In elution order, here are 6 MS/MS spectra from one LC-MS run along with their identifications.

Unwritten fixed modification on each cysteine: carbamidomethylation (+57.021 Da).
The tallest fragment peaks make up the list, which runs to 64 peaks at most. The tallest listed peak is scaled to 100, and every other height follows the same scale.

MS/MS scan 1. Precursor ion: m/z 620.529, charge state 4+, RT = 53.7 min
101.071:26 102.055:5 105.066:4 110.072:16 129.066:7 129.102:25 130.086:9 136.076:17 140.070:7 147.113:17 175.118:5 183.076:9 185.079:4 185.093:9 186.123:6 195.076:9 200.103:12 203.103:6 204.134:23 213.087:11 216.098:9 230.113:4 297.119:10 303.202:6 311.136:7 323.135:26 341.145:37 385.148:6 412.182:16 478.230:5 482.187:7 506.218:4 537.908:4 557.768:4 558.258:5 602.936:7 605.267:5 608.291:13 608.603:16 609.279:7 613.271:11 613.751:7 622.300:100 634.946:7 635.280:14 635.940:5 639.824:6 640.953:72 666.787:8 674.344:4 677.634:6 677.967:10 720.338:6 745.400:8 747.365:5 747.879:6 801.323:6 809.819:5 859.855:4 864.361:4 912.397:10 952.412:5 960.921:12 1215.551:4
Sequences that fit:
  ETQAQPPDGDHSPGNHEQSYVGK with an M+1 precursor: good, 90%
PTMs: none
Theoretical neutral mass: 2477.0844 Da
Explained peaks:
101.071,imm(Q)
102.055,a1
110.072,imm(H)
129.102,y1-H2O
130.086,y1-NH3
136.076,imm(Y)
147.113,y1
185.093,int. SP
186.123,y2-H2O
200.103,int. QA
203.103,a2
204.134,y2
213.087,b2-H2O
216.098,int. QS
230.113,int. TQ
303.202,y3
341.145,b3-H2O
412.182,b4-H2O
478.230,int. QSYV
482.187,int. PPDGD
537.908,y15+++
558.258,b5
608.291,y11++
608.603,y17+++
640.953,y18+++
720.338,y13++
912.397,y17++
952.412,y18-NH3++
960.921,y18++

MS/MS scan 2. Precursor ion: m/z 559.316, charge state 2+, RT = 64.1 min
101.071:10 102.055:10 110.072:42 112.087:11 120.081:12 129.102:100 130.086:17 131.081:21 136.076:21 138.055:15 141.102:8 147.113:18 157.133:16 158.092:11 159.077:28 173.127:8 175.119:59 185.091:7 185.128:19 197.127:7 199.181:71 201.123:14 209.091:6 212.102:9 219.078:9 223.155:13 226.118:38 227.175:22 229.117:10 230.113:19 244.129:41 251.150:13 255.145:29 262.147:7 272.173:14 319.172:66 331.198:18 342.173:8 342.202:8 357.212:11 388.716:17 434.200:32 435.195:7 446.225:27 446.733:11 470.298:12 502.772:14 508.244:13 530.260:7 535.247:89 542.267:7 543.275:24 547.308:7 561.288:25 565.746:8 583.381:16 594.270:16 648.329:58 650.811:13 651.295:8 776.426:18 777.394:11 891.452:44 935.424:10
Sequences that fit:
  LLDKITN(deam)GSR: firm, 99%
PTMs: deamidation on N7
Theoretical neutral mass: 1116.6139 Da
Explained peaks:
112.087,imm(R-NH3)
158.092,y1-NH3
175.119,y1
199.181,a2
201.123,int. LD-CO
227.175,b2
229.117,int. LD
244.129,int. DK
262.147,y2
319.172,y3
342.202,b3
357.212,int. LDK
388.716,y7++
434.200,y4
446.225,y8++
470.298,b4
502.772,y9++
535.247,y5
583.381,b5
648.329,y6
776.426,y7
891.452,y8

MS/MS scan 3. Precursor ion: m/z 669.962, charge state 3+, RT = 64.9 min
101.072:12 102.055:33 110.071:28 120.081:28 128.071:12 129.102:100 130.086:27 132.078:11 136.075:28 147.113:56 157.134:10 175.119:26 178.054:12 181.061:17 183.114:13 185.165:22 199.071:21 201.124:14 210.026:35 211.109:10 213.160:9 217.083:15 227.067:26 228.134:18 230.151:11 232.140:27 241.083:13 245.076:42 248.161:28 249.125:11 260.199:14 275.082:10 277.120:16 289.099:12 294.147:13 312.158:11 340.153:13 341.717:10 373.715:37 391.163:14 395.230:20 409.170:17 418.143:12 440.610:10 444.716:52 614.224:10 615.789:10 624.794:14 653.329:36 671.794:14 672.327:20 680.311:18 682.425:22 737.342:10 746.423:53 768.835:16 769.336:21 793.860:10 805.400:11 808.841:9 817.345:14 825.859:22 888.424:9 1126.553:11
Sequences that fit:
  EDLNCQEEEDPM(ox)NKLK: good, 90%
PTMs: oxidation on M12
Theoretical neutral mass: 2006.8561 Da
Explained peaks:
101.072,imm(Q)
102.055,a1
129.102,y1-H2O
130.086,y1-NH3
147.113,y1
217.083,a2
227.067,b2-H2O
245.076,b2
260.199,y2
340.153,b3-H2O
341.717,y6-CH4SO++
373.715,y6++
418.143,int. CQE
614.224,b5-H2O
615.789,y10-H2O++
624.794,y10++
680.311,y11-NH3++
682.425,y6-CH4SO
746.423,y6
768.835,y12++
769.336,y12++ iso1
793.860,y13-CH4SO++
817.345,y13-NH3++
825.859,y13++

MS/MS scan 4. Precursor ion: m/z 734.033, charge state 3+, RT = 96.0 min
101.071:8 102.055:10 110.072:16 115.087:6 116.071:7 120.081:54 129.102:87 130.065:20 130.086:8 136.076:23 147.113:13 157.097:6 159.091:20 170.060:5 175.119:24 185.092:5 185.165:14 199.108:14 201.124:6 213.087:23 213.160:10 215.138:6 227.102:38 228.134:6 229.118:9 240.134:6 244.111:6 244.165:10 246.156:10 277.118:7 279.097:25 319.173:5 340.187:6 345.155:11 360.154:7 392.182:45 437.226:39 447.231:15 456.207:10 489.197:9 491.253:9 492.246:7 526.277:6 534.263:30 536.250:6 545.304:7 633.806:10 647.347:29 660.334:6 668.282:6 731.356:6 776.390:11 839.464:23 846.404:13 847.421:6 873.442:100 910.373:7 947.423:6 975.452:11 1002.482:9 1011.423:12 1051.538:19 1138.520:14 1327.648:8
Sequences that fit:
  VGVKPVGSDPDFQ(deam)PELSGAGSR: firm, 99%
PTMs: deamidation on Q13
Theoretical neutral mass: 2199.0808 Da
Explained peaks:
102.055,imm(E)
120.081,imm(F)
129.102,a2
157.097,b2
175.119,y1
185.092,int. DP-CO
199.108,int. Q(deam)P-CO
201.124,int. LS
213.087,int. DP
227.102,int. Q(deam)P
277.118,int. FQ(deam)
319.173,y3
340.187,int. PEL
360.154,int. PDF
437.226,y9++
447.231,y5
456.207,int. PVGSD
489.197,int. PDFQ(deam)
526.277,b11++
534.263,y6
647.347,y7
776.390,y8
839.464,b9
873.442,y9
1002.482,y10
1051.538,b11
1327.648,b13

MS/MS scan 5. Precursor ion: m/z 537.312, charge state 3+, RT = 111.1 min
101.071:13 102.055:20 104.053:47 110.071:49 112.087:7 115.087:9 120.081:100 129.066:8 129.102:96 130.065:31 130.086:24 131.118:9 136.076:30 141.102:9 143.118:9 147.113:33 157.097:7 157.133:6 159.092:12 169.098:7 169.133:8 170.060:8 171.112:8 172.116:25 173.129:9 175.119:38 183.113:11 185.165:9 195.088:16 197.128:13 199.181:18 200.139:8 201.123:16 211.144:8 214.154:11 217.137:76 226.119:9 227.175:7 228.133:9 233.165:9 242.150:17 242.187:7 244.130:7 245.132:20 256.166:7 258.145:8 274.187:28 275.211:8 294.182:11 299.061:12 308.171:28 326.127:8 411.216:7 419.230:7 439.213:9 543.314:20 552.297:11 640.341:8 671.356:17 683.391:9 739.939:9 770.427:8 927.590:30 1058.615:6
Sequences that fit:
  MLLGHMPTVELLKK: good, 90%
PTMs: none
Theoretical neutral mass: 1608.9095 Da
Explained peaks:
102.055,imm(E)
104.053,imm(M)
110.071,imm(H)
129.102,y1-H2O
130.086,y1-NH3
147.113,y1
217.137,a2
245.132,b2
275.211,y2
308.171,int. LGH
326.127,int. GHM
439.213,int. LGHM
552.297,b5
683.391,y12++
739.939,y13++
927.590,y8
1058.615,y9

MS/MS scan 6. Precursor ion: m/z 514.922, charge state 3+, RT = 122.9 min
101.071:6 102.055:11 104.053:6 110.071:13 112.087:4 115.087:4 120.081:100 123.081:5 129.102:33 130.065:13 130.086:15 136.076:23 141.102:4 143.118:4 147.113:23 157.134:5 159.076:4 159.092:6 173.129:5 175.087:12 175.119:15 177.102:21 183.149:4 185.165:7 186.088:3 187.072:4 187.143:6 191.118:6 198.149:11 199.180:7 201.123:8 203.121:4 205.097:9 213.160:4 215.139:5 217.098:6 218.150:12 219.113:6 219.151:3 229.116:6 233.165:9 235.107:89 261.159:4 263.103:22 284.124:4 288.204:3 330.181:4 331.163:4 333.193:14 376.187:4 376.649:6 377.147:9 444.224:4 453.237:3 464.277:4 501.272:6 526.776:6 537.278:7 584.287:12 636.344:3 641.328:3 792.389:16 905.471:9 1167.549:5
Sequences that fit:
  DFIN(deam)FISDKEWK: firm, 99%
PTMs: deamidation on N4
Theoretical neutral mass: 1541.7402 Da
Explained peaks:
102.055,imm(E)
120.081,imm(F)
129.102,y1-H2O
130.086,y1-NH3
147.113,y1
159.092,imm(W)
173.129,int. IS-CO
201.123,int. IS
229.116,int. IN(deam)
233.165,int. FI-CO
235.107,a2
261.159,int. FI
263.103,b2
331.163,int. SDK
333.193,y2
376.187,b3
444.224,y3-H2O
453.237,y7++
526.776,y8++
584.287,y9++
792.389,y6
905.471,y7

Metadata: The sample derives from Homo sapiens. Experimental condition: strain: primary erythroid progenitor (CFU-E) cells; material: whole cell lysate; clinical group: healthy donor; treatment: unstimulated, growth factor deprived; method: label-free LC-MS/MS, Q Exactive. The sample was digested using trypsin. Fragmentation: HCD.